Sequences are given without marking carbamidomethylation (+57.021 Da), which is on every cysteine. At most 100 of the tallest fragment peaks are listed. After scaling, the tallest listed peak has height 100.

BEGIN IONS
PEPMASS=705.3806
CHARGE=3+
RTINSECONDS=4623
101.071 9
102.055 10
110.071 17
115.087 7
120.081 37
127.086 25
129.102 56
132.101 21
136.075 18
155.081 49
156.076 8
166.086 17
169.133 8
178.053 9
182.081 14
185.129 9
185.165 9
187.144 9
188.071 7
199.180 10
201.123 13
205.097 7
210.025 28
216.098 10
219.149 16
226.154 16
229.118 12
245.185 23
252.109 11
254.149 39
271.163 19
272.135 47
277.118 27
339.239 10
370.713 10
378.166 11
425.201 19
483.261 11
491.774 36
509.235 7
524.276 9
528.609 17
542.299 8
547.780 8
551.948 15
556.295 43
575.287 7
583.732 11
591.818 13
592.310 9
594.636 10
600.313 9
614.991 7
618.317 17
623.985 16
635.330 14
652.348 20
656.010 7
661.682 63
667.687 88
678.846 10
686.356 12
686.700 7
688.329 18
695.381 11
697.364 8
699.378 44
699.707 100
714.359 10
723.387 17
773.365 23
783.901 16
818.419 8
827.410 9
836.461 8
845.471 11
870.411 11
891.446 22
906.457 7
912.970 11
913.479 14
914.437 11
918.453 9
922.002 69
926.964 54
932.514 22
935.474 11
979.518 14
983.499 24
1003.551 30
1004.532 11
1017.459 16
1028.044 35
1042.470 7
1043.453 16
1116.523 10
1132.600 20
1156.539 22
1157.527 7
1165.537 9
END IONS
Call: RDLRAQLEEASSARSQALL
Assignment confidence: 99%
Alternative assignments: none in contention
PTMs: none
Formula: C87H152N30O31
Calculated mass: 2113.1240 Da
Matched intensity: 39%
Cleavages seen: 12 of 18
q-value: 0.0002
Protein: Alpha-internexin (INA, Q16352)
Location: 148-166
Organism: Homo sapiens
Measured neutral mass: 2113.120 Da
Order not shown by the fragments: L3-R4, A5-Q6, L7-E8, R14-A17
Assignments: 101.07: imm(Q), 102.06: imm(E), 132.10: y1, 245.19: y2, 271.16: b4^2+, 272.14: b2, 370.71: b6^2+, 483.26: b8-17^2+, 491.77: b8^2+, 547.78: b9-17^2+, 556.30: b9^2+, 591.82: b10^2+, 635.33: b11^2+, 678.85: b12^2+, 699.38: parent-18^3+, 699.71: parent-17^3+, 714.36: b13^2+, 723.39: b6-17, 783.90: b14-17^2+, 827.41: b15-17^2+, 891.45: b16-17^2+, 922.00: y17^2+, 926.96: b17-17^2+, 932.51: y9, 935.47: b17^2+, 979.52: y18^2+, 983.50: b18-17^2+, 1003.55: y10, 1132.60: y11

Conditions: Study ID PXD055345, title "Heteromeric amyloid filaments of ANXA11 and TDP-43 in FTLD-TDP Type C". Material from Homo sapiens was analysed. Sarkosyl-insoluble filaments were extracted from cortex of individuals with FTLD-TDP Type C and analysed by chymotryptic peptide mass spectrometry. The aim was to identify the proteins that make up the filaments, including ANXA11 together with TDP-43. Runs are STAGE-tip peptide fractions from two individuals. The sample: material: prefrontal cortex, sarkosyl-insoluble filament extract; clinical group: FTLD-TDP type C; extract: sarkosyl-insoluble, chymotrypsin digest; fraction: 1. The digest was prepared with chymotrypsin. These are HCD spectra acquired on Q Exactive Plus.